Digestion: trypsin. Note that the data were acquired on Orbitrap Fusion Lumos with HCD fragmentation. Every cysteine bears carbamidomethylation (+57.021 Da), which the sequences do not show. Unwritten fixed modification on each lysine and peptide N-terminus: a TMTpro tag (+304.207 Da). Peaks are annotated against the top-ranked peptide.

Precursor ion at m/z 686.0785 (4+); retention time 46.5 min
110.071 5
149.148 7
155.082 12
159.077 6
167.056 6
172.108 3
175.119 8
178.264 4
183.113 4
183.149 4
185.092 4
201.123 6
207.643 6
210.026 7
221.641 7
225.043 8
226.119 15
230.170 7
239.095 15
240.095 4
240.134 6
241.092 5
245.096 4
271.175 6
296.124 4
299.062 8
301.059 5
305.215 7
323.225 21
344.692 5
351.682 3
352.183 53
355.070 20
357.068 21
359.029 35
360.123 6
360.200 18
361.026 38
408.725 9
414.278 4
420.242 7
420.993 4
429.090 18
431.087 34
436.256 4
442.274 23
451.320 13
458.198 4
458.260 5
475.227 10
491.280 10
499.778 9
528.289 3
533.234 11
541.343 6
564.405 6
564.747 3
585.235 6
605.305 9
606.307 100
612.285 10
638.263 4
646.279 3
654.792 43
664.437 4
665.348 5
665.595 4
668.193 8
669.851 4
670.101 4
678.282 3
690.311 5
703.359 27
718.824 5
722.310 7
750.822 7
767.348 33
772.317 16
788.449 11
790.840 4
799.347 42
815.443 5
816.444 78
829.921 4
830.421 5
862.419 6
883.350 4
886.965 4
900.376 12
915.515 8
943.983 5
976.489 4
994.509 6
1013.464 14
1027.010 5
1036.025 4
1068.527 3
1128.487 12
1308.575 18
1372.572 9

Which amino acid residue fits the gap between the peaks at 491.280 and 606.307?
A gap of 115.027 fits aspartate (D), residue mass 115.027.

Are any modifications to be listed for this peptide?
Yes. Mods: oxidation on M14.

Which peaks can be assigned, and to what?
110.071 -> immonium H, 175.119 -> y1, 226.119 -> internal GAP, 305.215 -> tag ion, 360.123 -> internal PM[Oxidation]D, 360.200 -> y3, 420.242 -> b1, 458.198 -> y11(3+), 475.227 -> y4, 491.280 -> b2, 533.234 -> y14(3+), 564.747 -> y9(2+), 585.235 -> internal PGAPM[Oxidation]D, 606.307 -> b3, 612.285 -> y5, 638.263 -> y10(2+), 678.282 -> y11-NH3(2+), 690.311 -> y12-CH4SO(2+), 703.359 -> b4, 718.824 -> y13-CH4SO(2+), 722.310 -> y12(2+), 750.822 -> y13(2+), 767.348 -> y14-CH4SO(2+), 772.317 -> y6, 788.449 -> a5, 790.840 -> y14-NH3(2+), 799.347 -> y14(2+), 816.444 -> b5, 883.350 -> y7-NH3, 900.376 -> y7, 915.515 -> b6, 1013.464 -> y8, 1128.487 -> y9, 1308.575 -> y11-CH4SO, 1372.572 -> y11

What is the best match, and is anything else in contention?
1. DADPLVTGAPGAPM[Oxidation]DLQCHDANR - very high, 99%

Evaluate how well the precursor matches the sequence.
The m/z should be 686.0790 in theory, so the error is -0.8 ppm.

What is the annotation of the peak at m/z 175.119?
It is y1 at m/z 175.119: the last residue (R), charge 1+.

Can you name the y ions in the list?
y1, y3, y4, y5, y6, y7, y8, y9, y10, y11, y12, y13 and y14.